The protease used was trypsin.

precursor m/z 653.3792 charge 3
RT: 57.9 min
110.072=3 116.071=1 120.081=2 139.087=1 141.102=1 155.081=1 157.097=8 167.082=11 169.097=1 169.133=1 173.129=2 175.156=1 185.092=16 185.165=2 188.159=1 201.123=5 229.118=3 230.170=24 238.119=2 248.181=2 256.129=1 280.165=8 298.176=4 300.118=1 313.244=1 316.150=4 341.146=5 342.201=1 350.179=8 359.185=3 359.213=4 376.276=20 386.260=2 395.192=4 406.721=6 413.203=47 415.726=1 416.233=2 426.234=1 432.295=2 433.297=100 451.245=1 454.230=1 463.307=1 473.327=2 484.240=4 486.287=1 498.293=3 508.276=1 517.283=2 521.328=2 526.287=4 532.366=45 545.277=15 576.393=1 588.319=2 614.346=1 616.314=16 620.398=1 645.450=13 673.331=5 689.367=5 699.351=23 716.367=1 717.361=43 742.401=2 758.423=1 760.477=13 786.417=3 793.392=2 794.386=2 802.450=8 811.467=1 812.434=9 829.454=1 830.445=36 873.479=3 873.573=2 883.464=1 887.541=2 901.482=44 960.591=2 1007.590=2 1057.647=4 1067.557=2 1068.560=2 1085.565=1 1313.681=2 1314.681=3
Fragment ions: y1 +K(+229.16) 376.276, y2 +G 433.297, y3 +V 532.366, y4 +L 645.450, y5 +D 760.477, y7 +SL 960.591, y8 +P 1057.647, b1 +(+229.16)-E 359.213, b2 +G 416.233, b3 +E 545.277, b4 +A 616.314, b5 +T 717.361, b6 +L 830.445, b7 +A 901.482, b9 +PS 1085.565, b11 +LD 1313.681, b5-H2O 699.351, b6-H2O 812.434, b7-H2O 883.464, b9-H2O 1067.557, a3 517.283, a4 588.319, a5 689.367, a6 802.450, internal AP-CO 141.102, internal VG 157.097, internal PS-H2O 167.082, internal AP 169.097, internal SL-CO 173.129, internal PS 185.092, internal SL 201.123, internal LD 229.118, internal APS-H2O 238.119, internal APS 256.129, internal PSL-H2O 280.165, internal PSL 298.176, internal SLD 316.150, internal LDL 342.201, internal PSLD 413.203, internal PSLDL 526.287, whole tag 230.170, b9-H2O iso1 1068.560, b11 iso1 1314.681
Match: (+229.16)-EGEATLAPSLDLVGK(+229.16)
Conf.: 99%
Modifications: a TMT 6/10/11-plex tag on the N-terminus and a TMT 6/10/11-plex tag on K15 | Chemical formula: C81[13C]8H150N18[15N]2O28 | Backbone bonds with an ion: 14 of 14 | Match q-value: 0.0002 | Residues whose order the peaks leave open: none